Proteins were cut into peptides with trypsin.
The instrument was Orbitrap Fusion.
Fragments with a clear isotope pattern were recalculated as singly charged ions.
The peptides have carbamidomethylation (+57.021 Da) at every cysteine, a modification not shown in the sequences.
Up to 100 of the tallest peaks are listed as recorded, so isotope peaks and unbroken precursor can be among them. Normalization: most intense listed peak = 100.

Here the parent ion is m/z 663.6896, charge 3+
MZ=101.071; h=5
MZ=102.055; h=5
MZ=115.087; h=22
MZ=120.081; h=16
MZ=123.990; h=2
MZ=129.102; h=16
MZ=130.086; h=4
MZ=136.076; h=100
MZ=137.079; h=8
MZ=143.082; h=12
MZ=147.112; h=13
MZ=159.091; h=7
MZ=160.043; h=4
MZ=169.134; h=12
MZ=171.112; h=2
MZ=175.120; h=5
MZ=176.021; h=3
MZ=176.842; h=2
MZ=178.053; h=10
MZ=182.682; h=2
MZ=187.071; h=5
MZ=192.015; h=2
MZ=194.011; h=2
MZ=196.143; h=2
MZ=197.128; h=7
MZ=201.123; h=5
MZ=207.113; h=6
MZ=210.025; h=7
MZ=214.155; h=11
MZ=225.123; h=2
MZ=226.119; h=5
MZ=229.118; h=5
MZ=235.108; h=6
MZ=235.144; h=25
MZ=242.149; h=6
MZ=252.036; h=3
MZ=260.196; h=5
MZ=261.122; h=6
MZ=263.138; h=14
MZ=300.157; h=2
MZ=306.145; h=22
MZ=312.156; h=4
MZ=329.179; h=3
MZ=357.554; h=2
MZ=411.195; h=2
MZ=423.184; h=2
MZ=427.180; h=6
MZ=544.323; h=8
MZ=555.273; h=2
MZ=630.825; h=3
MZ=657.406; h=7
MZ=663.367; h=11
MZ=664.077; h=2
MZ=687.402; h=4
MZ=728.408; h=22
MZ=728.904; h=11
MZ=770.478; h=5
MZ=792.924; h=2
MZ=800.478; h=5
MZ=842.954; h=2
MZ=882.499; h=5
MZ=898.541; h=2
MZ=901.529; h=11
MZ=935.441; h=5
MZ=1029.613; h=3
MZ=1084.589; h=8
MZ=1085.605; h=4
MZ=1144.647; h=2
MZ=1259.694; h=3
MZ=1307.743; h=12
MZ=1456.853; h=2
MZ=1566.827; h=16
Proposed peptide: AAYVEPVDDKTLLENAIK (0.99)
Molecular formula: C89H145N21O30; Monoisotopic mass: 1988.0466 Da; Mass error: +0.2 ppm; Cleavages seen: 12 of 17; Stretches of unproven order: P6-V7, L13-A16
Peak identities: 147.112 [y1]; 260.196 [y2]; 687.402 [y6]; 800.478 [y7]; 901.529 [y8]; 1029.613 [y9]; 1144.647 [y10]; 1259.694 [y11]; 728.408 [y13^2+]; 792.924 [y14^2+]; 143.082 [b2]; 306.145 [b3]; 129.102 [y1-18]; 130.086 [y1-17]; 1566.827 [y14-18]; 115.087 [a2]; 169.134 [int. PV-28]; 197.128 [int. PV]; 201.123 [int. VE-28]; 207.113 [int. AY-28]; 229.118 [int. VE]; 235.108 [int. AY]; 235.144 [int. YV-28]; 263.138 [int. YV]; 312.156 [int. PVD]; 427.180 [int. PVDD]; 555.273 [int. PVDDK]; 102.055 [imm(E)]; 136.076 [imm(Y)]; 137.079 [imm(Y) M+1]; 728.904 [y13^2+ M+1]